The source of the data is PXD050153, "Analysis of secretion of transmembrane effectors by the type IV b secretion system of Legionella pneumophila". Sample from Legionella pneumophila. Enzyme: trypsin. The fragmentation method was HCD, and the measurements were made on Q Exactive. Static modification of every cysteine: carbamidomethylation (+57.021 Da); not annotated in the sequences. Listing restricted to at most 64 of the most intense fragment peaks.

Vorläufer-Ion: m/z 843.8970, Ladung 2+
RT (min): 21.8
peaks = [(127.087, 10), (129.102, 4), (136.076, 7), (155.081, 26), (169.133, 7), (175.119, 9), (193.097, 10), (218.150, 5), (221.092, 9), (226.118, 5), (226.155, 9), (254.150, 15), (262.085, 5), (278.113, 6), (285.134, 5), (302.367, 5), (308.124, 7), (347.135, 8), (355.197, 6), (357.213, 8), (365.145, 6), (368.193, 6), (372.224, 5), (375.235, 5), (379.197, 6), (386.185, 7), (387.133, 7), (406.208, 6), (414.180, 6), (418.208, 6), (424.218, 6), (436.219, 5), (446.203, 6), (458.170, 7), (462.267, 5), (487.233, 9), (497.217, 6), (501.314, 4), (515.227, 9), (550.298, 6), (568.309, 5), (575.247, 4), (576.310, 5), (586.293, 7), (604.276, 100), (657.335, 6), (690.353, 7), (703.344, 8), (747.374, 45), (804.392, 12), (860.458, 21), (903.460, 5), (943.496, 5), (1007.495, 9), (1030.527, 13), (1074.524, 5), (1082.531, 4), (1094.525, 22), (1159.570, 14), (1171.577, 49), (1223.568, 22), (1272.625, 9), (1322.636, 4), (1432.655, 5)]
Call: GYGSVESM[Oxidation]IGNNSSIR (confidence 90%)
PTMs: oxidation on M8
Calculated mass: 1685.7679 Da
Mass error: +6.8 ppm
Matched intensity: 37%
Bonds covered: 13 of 15
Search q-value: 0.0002
Specificity: one end was not made by the enzyme
Order not fixed by the main ion series: G1-Y2, S14-I15
Peak labels: {"Imm-Y": 136.076, "y1": 175.119, "a2": 193.097, "b2": 221.092, "b3": 278.113, "internal YGS": 308.124, "b4-18": 347.135, "b4": 365.145, "y3": 375.235, "b5-18": 446.203, "y4": 462.267, "b6-18": 575.247, "y5": 576.310, "y6": 690.353, "y7": 747.374, "y8": 860.458, "y9-64": 943.496, "y9": 1007.495, "y10-64": 1030.527, "y10": 1094.525, "y11-64": 1159.570, "y11": 1223.568, "y12": 1322.636}